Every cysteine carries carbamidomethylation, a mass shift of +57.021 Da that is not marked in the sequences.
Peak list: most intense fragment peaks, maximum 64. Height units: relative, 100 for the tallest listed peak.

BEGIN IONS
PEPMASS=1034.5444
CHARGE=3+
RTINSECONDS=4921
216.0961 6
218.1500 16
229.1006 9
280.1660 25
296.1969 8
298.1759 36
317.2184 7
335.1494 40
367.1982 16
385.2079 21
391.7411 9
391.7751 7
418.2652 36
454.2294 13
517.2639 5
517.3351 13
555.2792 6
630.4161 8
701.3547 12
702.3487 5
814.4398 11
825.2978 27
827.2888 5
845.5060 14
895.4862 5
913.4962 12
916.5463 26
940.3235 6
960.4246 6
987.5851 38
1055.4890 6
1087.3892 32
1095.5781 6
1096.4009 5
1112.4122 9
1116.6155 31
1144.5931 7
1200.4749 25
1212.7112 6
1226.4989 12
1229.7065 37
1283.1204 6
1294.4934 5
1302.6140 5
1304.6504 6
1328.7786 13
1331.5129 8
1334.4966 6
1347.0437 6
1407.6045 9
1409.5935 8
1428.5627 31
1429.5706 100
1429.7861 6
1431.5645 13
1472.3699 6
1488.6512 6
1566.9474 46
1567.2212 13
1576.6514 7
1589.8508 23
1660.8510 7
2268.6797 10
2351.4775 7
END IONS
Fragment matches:
218.1500	y2 +AK
317.2184	y3 +V
418.2652	y4 +T
517.3351	y5 +V
630.4161	y6 +L
845.5060	y8 +SQ
916.5463	y9 +A
987.5851	y10 +A
1116.6155	y11 +E
1229.7065	y12 +L
1328.7786	y13 +V
1589.8508	y15 +CT
1144.5931	y21^2+
298.1759	b3 +SPL
385.2079	b4 +S
701.3547	b7 +STQ
814.4398	b8 +L
913.4962	b9 +V
280.1660	b3-18
367.1982	b4-18
454.2294	b5-18
555.2792	b6-18
895.4862	b9-18
216.0961	SQ internal
Matches:
1) SPLSSTQLVYLDHACTVLEAASQLVTVAK (confidence 99%)
PTMs: only the fixed ones | Calculated monoisotopic mass: 3100.6115 Da | Error: -0.0 ppm | Bonds covered: 17 of 28 | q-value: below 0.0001 | Measured neutral mass: 3100.611 Da | Residues the ladder does not order: S1-L3, S5-Q7, Y10-A14, C15-T16, S22-Q23, A28-K29

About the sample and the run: Biological source: Schistosoma mansoni. Sample conditions: material: esophageal fragment; time: adult, 45 days after mouse infection. The sample was digested using trypsin.